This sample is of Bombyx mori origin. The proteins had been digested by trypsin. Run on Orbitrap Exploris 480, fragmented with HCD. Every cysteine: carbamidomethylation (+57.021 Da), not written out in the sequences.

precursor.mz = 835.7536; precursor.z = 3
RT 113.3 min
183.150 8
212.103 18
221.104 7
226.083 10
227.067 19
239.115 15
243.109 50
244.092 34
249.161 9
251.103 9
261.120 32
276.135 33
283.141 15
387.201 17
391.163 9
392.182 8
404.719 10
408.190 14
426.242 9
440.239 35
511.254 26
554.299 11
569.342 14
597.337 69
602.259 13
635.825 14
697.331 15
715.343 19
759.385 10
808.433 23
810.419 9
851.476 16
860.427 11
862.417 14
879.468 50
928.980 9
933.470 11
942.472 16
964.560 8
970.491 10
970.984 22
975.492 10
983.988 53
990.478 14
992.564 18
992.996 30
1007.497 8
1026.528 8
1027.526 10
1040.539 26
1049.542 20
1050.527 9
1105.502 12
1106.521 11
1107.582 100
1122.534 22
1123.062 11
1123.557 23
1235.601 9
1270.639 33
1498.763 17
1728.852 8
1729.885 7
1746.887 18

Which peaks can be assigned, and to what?
261.12 y2 +QN, 408.19 y3 +F, 759.39 y6 +HTL, 860.43 y7 +T, 1007.50 y8 +F, 1122.53 y9 +D, 1235.60 y10 +I, 387.20 b3 +TER, 597.34 b5 +PI, 808.43 b7 +PN, 404.72 b7²⁺, 879.47 b8 +A, 440.24 b8²⁺, 992.56 b9 +L, 1107.58 b10 +D, 554.30 b10²⁺, 1270.64 b11 +Y, 635.83 b11²⁺, 1498.76 b13 +ID, 1746.89 b15 +FT, 942.47 b16²⁺ +H, 993.00 b17²⁺ +T, 1049.54 b18²⁺ +L, 1123.06 b19²⁺ +F, 243.11 y2-H2O, 244.09 y2-NH3, 391.16 y3-NH3, 990.48 y8-NH3, 1105.50 y9-NH3, 1728.85 b15-H2O, 933.47 b16-H2O²⁺, 983.99 b17-H2O²⁺, 1040.54 b18-H2O²⁺, 569.34 a5, 851.48 a8, 964.56 a9, 212.10 PN internal, 221.10 TH-H2O internal, 239.12 TH internal, 276.14 FQ internal, 283.14 PNA internal, 392.18 LDY internal, 511.25 PNALD internal, 1123.56 b19²⁺ isotope

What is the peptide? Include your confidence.
* TERPIPNALDYIDFTHTLFQN - 0.99

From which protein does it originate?
Spectrin alpha chain (A0A8R2C711), residues 2424 to 2444 (shared; other genes: 4).

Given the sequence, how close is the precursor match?
From the calculated m/z, 835.7518, an error of +2.1 ppm follows.

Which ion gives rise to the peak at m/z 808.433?
m/z 808.433 represents b7, namely the first 7 residues (TERPIPN), charge 1+.